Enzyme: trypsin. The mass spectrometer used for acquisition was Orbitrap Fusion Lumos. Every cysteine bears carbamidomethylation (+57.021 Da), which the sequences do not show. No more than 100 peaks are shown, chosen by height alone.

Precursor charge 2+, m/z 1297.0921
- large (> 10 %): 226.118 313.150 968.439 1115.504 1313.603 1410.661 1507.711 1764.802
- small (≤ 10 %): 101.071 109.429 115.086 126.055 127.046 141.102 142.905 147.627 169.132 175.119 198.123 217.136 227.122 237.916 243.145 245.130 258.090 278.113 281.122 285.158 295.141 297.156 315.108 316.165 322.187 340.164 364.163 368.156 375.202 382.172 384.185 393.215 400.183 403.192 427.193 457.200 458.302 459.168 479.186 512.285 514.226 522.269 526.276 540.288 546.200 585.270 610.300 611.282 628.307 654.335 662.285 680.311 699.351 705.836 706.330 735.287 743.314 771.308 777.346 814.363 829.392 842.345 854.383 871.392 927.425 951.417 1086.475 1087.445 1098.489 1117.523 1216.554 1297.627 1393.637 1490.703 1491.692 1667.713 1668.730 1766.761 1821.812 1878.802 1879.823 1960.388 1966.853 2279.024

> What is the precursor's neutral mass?
Neutral mass = 2 × (m/z − 1.00728) = 2592.170 Da.

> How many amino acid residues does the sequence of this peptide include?
Its length is 24 residues.

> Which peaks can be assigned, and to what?
175.119 y1 +R | 322.187 y2 +F | 526.276 y4 +GF | 654.335 y5 +Q | 814.363 y6 +C | 871.392 y7 +G | 968.439 y8 +P | 1115.504 y9 +F | 1216.554 y10 +T | 1313.603 y11 +P | 1410.661 y12 +P | 705.836 y12 2+ | 1507.711 y13 +P | 1764.802 y15 +PC | 1821.812 y16 +G | 245.130 b2 +LM | 316.165 b3 +A | 628.307 b6 +PQS | 829.392 b9 +SGG | 1086.475 b11 +PC | 951.417 y8-NH3 | 1098.489 y9-NH3 | 1393.637 y12-NH3 | 1490.703 y13-NH3 | 610.300 b6-H2O | 611.282 b6-NH3 | 217.136 a2 | 198.123 internal-PQ-CO | 226.118 internal-PQ | 258.090 internal-PC | 295.141 internal-PQS-H2O | 297.156 internal-APQ | 313.150 internal-PQS | 384.185 internal-APQS | 393.215 internal-PPPT | 400.183 internal-PQSS | 457.200 internal-PQSSG | 514.226 internal-PQSSGG | 101.071 Q immonium | 227.122 internal-PQ isotope

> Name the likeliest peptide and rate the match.
LMAPQSSGGPCPPPTFPGCQGFFR
Posterior probability: 99%

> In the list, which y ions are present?
y1, y2, y4, y5, y6, y7, y8, y9, y10, y11, y12, y13, y15 and y16.

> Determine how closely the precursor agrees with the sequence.
With a calculated m/z of 1297.0929, the error comes to -0.6 ppm.

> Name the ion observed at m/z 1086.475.
The peak at m/z 1086.475 comes from b11, that is, the first 11 residues (LMAPQSSGGPC), charge 1+.

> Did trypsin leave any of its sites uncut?
No missed cleavages.